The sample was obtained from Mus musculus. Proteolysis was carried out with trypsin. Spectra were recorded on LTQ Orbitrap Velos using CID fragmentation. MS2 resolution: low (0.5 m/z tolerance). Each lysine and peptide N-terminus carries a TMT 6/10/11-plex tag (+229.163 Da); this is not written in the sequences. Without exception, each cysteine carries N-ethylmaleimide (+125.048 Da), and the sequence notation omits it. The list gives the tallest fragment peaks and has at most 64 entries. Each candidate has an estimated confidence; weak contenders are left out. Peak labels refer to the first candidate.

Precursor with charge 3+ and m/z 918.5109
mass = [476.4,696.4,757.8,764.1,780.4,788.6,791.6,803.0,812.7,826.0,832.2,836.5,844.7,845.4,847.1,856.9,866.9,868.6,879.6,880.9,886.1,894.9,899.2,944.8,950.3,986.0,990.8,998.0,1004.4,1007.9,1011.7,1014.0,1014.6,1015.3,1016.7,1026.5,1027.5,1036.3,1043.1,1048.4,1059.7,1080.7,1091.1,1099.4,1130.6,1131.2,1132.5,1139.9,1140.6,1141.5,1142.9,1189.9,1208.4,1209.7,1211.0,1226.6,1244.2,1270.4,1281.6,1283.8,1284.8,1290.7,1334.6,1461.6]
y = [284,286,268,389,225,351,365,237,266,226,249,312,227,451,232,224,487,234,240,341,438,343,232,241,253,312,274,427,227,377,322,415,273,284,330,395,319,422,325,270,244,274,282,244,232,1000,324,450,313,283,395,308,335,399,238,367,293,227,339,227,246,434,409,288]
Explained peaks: 476.4 y4 | 832.2 y8 | 764.1 y15 2+ | 1026.5 b7 | 1226.6 b9 | 1283.8 b10 | 1139.9 b20 2+ | 1290.7 b23 2+ | 803.0 b13-H2O 2+ | 866.9 b14-H2O 2+ | 1130.6 b20-H2O 2+ | 1027.5 b7 M+1
Top candidate: CLGAIITTVGPELQGNAATISTIR, fairly high
PTMs: only the fixed ones
Monoisotopic mass: 2752.4996 Da
Bond coverage: 6 of 23
From protein: HEAT repeat-containing protein 5B (Heatr5b, Q8C547)
Location: 1002-1025
Precursor neutral mass: 2752.511 Da
Stretches of unproven order: C1-T7, T8-V9, P11-N16, A17-I20, S21-I23